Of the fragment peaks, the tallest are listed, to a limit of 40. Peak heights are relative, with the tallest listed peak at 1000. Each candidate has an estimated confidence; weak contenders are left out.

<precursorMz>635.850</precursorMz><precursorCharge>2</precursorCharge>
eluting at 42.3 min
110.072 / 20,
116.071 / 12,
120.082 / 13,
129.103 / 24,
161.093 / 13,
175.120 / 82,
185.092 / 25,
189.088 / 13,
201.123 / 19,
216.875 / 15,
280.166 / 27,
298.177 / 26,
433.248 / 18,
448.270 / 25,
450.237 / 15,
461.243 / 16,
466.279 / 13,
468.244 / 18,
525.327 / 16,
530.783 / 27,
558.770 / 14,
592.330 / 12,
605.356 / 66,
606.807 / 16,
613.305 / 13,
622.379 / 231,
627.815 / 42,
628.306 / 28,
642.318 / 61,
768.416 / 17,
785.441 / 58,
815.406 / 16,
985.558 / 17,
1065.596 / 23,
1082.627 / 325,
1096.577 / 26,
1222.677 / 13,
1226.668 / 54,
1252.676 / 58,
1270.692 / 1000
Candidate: STPSLYPPPRR
Reliability: secure
Other contenders: none
Chemical formula: C57H91N17O16
Cleavages seen: 7 of 10
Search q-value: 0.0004
Protein: Zinc finger protein 609 (ZNF609, O15014)
Measured neutral mass: 1269.685 Da
Stretches of unproven order: S4-L5, P8-R10
Ion assignments:
m/z 161.09: a_2
m/z 175.12: y_1
m/z 189.09: b_2
m/z 280.17: int PSL-H2O
m/z 298.18: int PSL
m/z 448.27: int PPPR
m/z 461.24: int PSLY
m/z 468.24: b_5-H2O
m/z 525.33: y_4
m/z 592.33: y_10 2+
m/z 605.36: y_5-NH3
m/z 622.38: y_5
m/z 768.42: y_6-NH3
m/z 785.44: y_6
m/z 985.56: y_8
m/z 1065.60: y_9-NH3
m/z 1082.63: y_9
m/z 1096.58: b_10
m/z 1270.69: prec

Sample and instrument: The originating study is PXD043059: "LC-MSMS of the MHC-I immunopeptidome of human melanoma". Sample: Homo sapiens. The sample: extract: MHC class I immunoprecipitated peptides. The experiment did not involve protease digestion of the sample. Data acquired on orbitrap.